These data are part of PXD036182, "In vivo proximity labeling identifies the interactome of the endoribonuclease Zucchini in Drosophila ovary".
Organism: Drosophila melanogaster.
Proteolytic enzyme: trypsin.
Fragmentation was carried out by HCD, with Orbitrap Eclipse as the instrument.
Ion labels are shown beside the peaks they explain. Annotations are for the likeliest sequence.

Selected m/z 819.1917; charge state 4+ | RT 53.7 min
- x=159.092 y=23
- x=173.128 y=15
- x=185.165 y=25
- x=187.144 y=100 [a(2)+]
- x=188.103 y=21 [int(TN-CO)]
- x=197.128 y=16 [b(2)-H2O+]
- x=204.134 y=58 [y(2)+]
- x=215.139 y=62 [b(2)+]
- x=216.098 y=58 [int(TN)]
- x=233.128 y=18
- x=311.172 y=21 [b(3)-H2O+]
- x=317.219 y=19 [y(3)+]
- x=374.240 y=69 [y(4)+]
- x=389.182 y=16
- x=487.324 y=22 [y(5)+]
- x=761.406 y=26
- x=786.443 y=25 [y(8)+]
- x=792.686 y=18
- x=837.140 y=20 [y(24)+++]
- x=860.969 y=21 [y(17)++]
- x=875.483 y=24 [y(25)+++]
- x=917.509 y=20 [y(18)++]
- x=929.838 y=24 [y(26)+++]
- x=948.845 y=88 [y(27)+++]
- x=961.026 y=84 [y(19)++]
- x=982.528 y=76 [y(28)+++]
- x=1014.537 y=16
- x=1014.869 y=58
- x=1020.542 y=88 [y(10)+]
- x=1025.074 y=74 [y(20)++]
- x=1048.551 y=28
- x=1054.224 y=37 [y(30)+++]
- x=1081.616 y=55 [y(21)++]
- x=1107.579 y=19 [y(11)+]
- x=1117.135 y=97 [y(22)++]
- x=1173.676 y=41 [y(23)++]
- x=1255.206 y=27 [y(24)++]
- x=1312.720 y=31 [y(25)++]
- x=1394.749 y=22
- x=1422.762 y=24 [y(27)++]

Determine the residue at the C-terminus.
K, that is, lysine.

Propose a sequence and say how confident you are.
LTNTGYDYLALKSLTLRGSVSSFGNQIGIGK, 0.99